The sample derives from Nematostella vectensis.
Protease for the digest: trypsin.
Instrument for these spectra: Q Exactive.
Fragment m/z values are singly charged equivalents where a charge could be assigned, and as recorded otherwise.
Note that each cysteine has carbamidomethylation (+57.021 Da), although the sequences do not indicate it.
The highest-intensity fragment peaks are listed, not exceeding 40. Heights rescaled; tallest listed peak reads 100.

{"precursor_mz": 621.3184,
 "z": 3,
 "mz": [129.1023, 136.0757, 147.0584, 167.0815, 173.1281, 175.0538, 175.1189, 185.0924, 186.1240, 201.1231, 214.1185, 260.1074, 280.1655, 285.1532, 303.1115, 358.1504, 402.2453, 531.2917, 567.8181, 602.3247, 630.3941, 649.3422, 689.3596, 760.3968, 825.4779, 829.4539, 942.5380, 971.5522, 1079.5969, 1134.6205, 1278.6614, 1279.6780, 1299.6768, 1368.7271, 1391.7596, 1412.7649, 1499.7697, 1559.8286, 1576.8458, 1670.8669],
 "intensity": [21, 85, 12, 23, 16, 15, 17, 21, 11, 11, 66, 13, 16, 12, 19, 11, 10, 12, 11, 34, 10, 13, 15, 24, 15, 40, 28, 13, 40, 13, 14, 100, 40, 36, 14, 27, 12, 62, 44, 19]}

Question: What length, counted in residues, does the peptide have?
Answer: Residues: 16.

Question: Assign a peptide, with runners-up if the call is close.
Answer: [Carbamyl]-MQFLGYHLNIAEVGAR
Assignment confidence: probable
Could also be: -

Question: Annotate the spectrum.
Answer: 175.12: y1, 402.25: y4, 531.29: y5, 602.32: y6, 829.45: y8, 942.54: y9, 1079.60: y10, 1299.68: y12, 1412.76: y13, 1559.83: y14, 175.05: b1, 303.11: b2, 1670.87: y15-NH3, 147.06: a1, 358.15: internal-GYH, 136.08: Y immonium

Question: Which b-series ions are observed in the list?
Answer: b1 and b2.

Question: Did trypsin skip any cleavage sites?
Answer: Count: 0.

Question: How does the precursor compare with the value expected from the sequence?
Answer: The theoretical m/z is 621.3174, which gives an error of +1.5 ppm.